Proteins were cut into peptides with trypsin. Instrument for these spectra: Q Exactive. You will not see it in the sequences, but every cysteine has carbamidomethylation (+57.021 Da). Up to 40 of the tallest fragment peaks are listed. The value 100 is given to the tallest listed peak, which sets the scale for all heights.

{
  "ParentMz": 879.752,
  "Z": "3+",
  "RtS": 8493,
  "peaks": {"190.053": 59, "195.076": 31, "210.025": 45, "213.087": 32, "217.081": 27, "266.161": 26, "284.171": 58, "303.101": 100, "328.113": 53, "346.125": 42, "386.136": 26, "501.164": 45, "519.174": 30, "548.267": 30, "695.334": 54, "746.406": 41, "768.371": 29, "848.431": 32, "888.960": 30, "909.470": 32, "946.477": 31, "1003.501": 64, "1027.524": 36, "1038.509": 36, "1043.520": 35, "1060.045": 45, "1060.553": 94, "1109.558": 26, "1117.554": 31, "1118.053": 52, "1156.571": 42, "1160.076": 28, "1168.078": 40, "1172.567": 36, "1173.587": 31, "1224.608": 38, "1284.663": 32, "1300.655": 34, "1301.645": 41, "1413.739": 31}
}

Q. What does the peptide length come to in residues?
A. Peptide length = 22 residues.

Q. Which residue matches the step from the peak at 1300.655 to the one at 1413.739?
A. The interval measures 113.084 and matches leucine or isoleucine (L/I), residue mass 113.084.

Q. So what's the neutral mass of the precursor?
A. 2636.234 Da, the result of (m/z minus 1.00728) times 3.

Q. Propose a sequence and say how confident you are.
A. (ac)-METDLNDYTVIKEGEAEILM(ox)HK (99%)

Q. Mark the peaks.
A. 266.16 [y2-H2O], 284.17 [y2], 303.10 [b2], 328.11 [ETD-H2O internal], 346.13 [ETD internal], 386.14 [b3-H2O], 501.16 [b4-H2O], 519.17 [b4], 888.96 [y15++], 946.48 [y16++], 1003.50 [y17++], 1043.52 [y9], 1060.05 [y18++], 1060.55 [y18++ isotope], 1117.55 [y19++], 1118.05 [y19++ isotope], 1168.08 [y20++], 1172.57 [y10], 1300.66 [y11], 1413.74 [y12]